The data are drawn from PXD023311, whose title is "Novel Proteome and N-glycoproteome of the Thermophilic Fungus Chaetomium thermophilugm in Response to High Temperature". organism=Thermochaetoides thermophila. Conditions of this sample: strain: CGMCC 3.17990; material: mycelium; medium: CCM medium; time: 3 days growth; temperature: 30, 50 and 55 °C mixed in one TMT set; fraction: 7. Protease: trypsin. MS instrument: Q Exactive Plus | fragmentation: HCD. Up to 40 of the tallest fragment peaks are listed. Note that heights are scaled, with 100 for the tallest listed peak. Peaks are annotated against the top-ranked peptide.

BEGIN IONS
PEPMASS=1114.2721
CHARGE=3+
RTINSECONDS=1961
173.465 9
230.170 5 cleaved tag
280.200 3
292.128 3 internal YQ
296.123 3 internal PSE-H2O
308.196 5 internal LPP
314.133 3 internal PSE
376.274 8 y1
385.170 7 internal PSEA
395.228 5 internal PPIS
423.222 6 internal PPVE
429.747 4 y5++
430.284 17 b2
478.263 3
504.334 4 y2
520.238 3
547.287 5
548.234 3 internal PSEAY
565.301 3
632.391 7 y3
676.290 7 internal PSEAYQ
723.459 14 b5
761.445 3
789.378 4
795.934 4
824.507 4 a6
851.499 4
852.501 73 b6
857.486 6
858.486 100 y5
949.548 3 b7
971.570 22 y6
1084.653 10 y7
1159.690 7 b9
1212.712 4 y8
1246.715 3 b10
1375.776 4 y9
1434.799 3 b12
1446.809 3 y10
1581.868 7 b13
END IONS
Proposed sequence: [+229.1629]-SLPPVEPPISTSFPSEAYQLLPEQQK[+229.1629], probability 99%
Molecular formula: C148[13C]8H244N32[15N]2O46
Calculated mass: 3339.8008 Da
Intensity explained: 88%
Bonds covered: 17 of 25
Protein match: Isocitrate lyase (CTHT_0010800, G0S0P9)
Position in protein: 3-28
Protein's organism: Chaetomium thermophilum